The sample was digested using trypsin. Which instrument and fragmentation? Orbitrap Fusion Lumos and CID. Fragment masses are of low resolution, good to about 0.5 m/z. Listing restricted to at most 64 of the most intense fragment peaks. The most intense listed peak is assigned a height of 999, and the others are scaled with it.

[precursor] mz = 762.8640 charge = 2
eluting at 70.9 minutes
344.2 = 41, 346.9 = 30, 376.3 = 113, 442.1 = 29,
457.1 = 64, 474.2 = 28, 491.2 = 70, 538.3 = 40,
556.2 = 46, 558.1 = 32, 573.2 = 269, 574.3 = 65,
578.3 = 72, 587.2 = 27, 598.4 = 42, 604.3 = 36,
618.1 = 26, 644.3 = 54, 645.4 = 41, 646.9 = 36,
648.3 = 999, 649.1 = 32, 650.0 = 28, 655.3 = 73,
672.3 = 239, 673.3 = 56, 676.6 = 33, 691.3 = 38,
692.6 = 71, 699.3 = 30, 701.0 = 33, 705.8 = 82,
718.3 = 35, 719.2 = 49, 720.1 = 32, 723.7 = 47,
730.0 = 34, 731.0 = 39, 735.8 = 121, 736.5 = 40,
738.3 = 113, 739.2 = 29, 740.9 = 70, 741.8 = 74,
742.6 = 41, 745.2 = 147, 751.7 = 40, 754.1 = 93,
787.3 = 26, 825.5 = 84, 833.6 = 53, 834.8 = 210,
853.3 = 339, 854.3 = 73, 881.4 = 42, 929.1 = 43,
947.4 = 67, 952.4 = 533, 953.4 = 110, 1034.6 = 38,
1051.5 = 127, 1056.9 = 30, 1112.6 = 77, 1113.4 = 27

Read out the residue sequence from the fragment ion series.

The precursor at m/z 762.8640, charge 2+, has a neutral mass of 1523.713 Da.

From the C-terminus, the y series, with water plus one proton (19.018) as its origin:
y1 376.3: +357.3 = K(+229.16)
y2 491.2: +114.9 = D
y3 578.3: +87.1 = S
y4 738.3: +160.0 = C(+57.02)
y5 853.3: +115.0 = D
y6 952.4: +99.1 = V
y7 1051.5: +99.1 = V
Taking the last y ion from MH+ leaves 473.2 = an unresolved gap

b ions: N-terminus first, starting mass one proton (1.007):
b? 573.2: +572.2 = an unresolved gap
b? 672.3: +99.1 = V
b? 787.3: +115.0 = D
b? 947.4: +160.1 = C(+57.02)
Last b -> MH+ - H2O (whole peptide): 559.3 = an unresolved gap

What the steps support is [473.2 Da]VVDC(+57.02)SDK(+229.16); they leave the rest open.

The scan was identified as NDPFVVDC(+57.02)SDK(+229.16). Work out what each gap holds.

NDPF weighs 473.191, for the gap of 473.2.
Total: 1523.713 Da calculated, 1523.713 Da from the precursor.

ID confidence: very strong
Fragment assignments: 376.3 y1; 491.2 y2; 578.3 y3; 738.3 y4; 853.3 y5; 952.4 y6; 1051.5 y7; 648.3 y9^2; 705.8 y10^2; 573.2 b5; 672.3 b6; 787.3 b7; 947.4 b8; 457.1 b4-NH3; 556.2 b5-NH3; 655.3 b6-NH3; 644.3 a6; 754.1 parent-H2O^2; 574.3 b5 isotope; 673.3 b6 isotope; 739.2 y4 isotope; 854.3 y5 isotope; 953.4 y6 isotope